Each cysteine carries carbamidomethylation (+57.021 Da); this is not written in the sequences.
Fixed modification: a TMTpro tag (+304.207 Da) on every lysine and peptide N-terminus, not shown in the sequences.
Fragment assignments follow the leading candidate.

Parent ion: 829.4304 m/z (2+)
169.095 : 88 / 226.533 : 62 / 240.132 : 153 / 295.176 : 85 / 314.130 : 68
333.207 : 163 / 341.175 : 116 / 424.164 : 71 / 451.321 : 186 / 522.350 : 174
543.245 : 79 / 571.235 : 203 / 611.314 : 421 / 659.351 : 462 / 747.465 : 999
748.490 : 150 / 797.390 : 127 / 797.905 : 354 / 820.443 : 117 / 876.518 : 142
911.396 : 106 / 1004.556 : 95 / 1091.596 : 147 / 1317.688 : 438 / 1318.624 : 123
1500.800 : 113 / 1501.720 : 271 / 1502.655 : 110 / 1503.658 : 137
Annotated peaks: y1 +K at 451.32; y2 +A at 522.35; y4 +PQ at 747.47; b5 at 911.40; prec-H2O^2+ at 820.44
ID: ESM[+15.9949]ENPQAK, 90%
PTMs: oxidation on M3; Molecular formula: C57[13C]14H118N14[15N]4O24S; Intensity explained: 27%; Cleavages seen: 3 of 8; Order taken from the database: E1-N5, P6-Q7

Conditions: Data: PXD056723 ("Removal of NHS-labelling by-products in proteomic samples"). Organisms in this study: Homo sapiens and Bos taurus. Sample conditions: strain: Expi293; material: cell line tryptic peptides; treatment: Tris quench. The peptides result from digestion with trypsin. MS/MS on Orbitrap Ascend, fragmentation by HCD.